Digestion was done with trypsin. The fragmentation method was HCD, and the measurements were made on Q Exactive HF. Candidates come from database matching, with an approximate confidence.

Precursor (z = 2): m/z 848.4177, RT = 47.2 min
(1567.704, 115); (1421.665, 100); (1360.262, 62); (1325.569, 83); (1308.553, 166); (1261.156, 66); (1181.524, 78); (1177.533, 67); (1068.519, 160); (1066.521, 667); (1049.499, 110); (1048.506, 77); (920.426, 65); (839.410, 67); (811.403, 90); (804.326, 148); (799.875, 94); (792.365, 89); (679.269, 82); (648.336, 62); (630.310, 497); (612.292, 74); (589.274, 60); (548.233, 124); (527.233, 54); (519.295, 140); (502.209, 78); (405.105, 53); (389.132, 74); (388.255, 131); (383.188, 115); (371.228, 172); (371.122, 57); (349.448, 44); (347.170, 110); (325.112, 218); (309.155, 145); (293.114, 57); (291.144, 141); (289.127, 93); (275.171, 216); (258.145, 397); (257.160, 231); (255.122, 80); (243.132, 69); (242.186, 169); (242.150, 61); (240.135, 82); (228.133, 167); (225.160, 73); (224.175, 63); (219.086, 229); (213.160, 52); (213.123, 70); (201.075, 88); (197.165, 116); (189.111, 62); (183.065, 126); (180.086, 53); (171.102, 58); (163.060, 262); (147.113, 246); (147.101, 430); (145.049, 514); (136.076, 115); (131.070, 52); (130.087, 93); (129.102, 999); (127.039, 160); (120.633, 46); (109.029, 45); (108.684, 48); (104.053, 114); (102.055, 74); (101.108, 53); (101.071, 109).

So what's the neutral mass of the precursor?
Neutral mass: 1694.821 Da; formula: (m/z − 1.00728) × 2.

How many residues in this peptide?
Residue count: 15.

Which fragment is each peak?
147.11 y1+, 275.17 y2+, 388.26 y3+, 519.30 y4+, 648.34 y5+, 811.40 y6+, 1066.52 y9+, 242.19 b2+, 371.23 b3+, 630.31 b6+, 1048.51 b10+, 1177.53 b11+, 589.27 b11++, 1421.67 b13+, 129.10 y1-H2O+, 130.09 y1-NH3+, 257.16 y2-H2O+, 258.15 y2-NH3+, 1049.50 y9-NH3+, 224.18 b2-H2O+, 225.16 b2-NH3+, 612.29 b6-H2O+, 101.11 a1+, 839.41 precursor-H2O++, 389.13 int. EGSD, 548.23 int. PGTYE, 101.07 imm Q, 102.06 imm E, 104.05 imm M, 136.08 imm Y

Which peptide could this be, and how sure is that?
1) KLEGSDPGTYEMIQK - high, 99%

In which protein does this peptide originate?
Cilia- and flagella-associated protein 58 (CFAP58, A8HUA1), residues 704 to 718 (not unique: other genes encoding it, 1).

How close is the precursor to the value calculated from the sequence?
The expected m/z is 848.4165, making the error +1.4 ppm.